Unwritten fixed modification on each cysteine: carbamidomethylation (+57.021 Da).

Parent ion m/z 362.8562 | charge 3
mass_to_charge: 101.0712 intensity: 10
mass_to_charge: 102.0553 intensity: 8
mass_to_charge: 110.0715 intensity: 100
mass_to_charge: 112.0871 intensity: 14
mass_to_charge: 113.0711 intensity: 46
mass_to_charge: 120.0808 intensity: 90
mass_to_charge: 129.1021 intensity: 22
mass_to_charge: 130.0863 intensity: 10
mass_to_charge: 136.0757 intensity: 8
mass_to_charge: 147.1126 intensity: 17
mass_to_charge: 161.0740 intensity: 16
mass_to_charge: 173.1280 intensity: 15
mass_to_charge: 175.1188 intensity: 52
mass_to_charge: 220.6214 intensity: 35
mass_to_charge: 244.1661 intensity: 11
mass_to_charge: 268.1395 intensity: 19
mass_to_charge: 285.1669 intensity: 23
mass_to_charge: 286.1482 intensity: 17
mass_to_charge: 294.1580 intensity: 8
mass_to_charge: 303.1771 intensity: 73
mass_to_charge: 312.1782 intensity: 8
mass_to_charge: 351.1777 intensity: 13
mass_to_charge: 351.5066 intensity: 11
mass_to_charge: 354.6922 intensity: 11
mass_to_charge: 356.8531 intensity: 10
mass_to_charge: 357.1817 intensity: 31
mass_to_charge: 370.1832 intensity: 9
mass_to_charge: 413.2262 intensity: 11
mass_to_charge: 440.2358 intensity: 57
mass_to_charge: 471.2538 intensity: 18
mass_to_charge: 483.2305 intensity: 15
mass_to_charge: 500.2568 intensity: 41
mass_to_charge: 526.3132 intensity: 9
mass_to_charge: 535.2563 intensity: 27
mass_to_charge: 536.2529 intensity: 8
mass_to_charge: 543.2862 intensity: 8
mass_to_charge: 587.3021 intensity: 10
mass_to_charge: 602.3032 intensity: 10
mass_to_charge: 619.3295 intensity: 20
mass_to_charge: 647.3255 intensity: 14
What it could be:
* QRTNFHQR (0.99)
Modified residues: none; Elemental formula: C45H71N19O13; Intensity explained: 70%; Neutral mass: 1085.547 Da; Order not shown by the fragments: Q1-R2
Fragment annotation:
| m/z | ion |
|---|---|
| 101.0712 | a1 |
| 110.0715 | imm(H) |
| 112.0871 | imm(R-NH3) |
| 120.0808 | imm(F) |
| 175.1188 | y1 |
| 220.6214 | y3²⁺ |
| 268.1395 | b2-NH3 |
| 285.1669 | b2 |
| 286.1482 | y2-NH3 |
| 294.1580 | y4²⁺ |
| 303.1771 | y2 |
| 351.1777 | y5²⁺ |
| 356.8531 | prec-H2O³⁺ |
| 357.1817 | prec-NH3³⁺ |
| 440.2358 | y3 |
| 483.2305 | b4-NH3 |
| 500.2568 | b4 |
| 587.3021 | y4 |
| 619.3295 | a5 |
| 647.3255 | b5 |

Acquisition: The sample originates from Homo sapiens. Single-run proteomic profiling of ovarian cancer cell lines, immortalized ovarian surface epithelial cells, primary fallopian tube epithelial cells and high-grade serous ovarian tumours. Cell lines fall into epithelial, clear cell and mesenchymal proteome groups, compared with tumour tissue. Sample details: material: cell line; strain: TYKNUCP. The proteins underwent trypsin digestion. Note that fragmentation was by HCD.